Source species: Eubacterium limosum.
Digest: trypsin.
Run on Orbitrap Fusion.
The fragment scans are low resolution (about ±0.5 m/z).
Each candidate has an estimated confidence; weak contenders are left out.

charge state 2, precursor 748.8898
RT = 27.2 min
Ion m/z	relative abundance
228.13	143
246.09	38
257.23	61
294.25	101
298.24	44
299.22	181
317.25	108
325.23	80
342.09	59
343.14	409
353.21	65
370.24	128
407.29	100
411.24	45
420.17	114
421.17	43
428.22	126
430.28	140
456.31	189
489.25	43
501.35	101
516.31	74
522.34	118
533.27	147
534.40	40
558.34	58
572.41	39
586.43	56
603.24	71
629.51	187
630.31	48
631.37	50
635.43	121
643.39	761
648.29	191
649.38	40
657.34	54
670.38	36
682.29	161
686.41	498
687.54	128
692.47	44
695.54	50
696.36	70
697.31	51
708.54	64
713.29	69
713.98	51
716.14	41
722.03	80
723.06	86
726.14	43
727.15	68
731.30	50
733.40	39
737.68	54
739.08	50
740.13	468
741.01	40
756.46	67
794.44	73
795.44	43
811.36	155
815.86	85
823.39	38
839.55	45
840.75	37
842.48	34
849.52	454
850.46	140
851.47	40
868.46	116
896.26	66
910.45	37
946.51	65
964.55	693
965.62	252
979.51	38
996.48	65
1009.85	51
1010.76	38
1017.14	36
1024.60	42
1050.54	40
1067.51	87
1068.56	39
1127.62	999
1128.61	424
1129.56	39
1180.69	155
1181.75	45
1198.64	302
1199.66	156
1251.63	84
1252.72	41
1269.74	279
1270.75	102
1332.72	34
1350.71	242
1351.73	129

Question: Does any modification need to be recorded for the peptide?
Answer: No.

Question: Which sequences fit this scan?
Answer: INAAYDYGGAALAVK (confident, 99%)

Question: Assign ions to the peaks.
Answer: 246.09 = y2, 317.25 = y3, 430.28 = y4, 501.35 = y5, 572.41 = y6, 629.51 = y7, 686.41 = y8, 849.52 = y9, 964.55 = y10, 1127.62 = y11, 1198.64 = y12, 1269.74 = y13, 635.43 = y13 2+, 692.47 = y14 2+, 228.13 = b2, 299.22 = b3, 370.24 = b4, 533.27 = b5, 648.29 = b6, 811.36 = b7, 868.46 = b8, 996.48 = b10, 1067.51 = b11, 1180.69 = b12, 1251.63 = b13, 1350.71 = b14, 946.51 = y10-H2O, 353.21 = b4-NH3, 516.31 = b5-NH3, 631.37 = b6-NH3, 794.44 = b7-NH3, 979.51 = b10-NH3, 1050.54 = b11-NH3, 1332.72 = b14-H2O, 740.13 = prec-H2O 2+, 534.40 = b5 isotope, 649.38 = b6 isotope, 687.54 = y8 isotope, 795.44 = b7-NH3 isotope, 850.46 = y9 isotope, 965.62 = y10 isotope, 1068.56 = b11 isotope, 1128.61 = y11 isotope, 1181.75 = b12 isotope, 1199.66 = y12 isotope, 1270.75 = y13 isotope, 1351.73 = b14 isotope

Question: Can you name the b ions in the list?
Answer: b2, b3, b4, b5, b6, b7, b8, b10, b11, b12, b13 and b14.

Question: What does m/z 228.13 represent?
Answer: m/z 228.13 is identified as b2, representing the first 2 residues (IN), charge 1+.